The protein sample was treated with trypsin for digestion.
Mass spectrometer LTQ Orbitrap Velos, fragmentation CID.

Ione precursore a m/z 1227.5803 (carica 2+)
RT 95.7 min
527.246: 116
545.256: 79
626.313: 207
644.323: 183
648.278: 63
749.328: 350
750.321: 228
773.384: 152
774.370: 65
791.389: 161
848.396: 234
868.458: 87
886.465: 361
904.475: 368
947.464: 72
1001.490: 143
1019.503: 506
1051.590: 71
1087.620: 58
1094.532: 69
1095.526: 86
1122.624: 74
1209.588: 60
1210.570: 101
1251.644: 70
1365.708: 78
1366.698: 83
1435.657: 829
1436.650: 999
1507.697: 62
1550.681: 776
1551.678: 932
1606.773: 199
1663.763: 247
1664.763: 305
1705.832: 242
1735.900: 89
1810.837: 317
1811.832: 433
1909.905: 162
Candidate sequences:
1. GSAETVVFLDPEDFVVTEENEK (0.99)
Chemical formula: C108H164N24O41 | Mass error: -1.0 ppm | Cleavages seen: 10 of 21
Matched peaks:
* 648.278 = y5
* 749.328 = y6
* 848.396 = y7
* 947.464 = y8
* 1094.532 = y9
* 1435.657 = y12
* 1550.681 = y13
* 1663.763 = y14
* 1810.837 = y15
* 1909.905 = y16
* 545.256 = b6
* 644.323 = b7
* 791.389 = b8
* 904.475 = b9
* 1019.503 = b10
* 1507.697 = b14
* 1606.773 = b15
* 1705.832 = b16
* 527.246 = b6-H2O
* 626.313 = b7-H2O
* 773.384 = b8-H2O
* 886.465 = b9-H2O
* 1001.490 = b10-H2O
* 1095.526 = y9 13C
* 1436.650 = y12 13C
* 1551.678 = y13 13C
* 1664.763 = y14 13C
* 1811.832 = y15 13C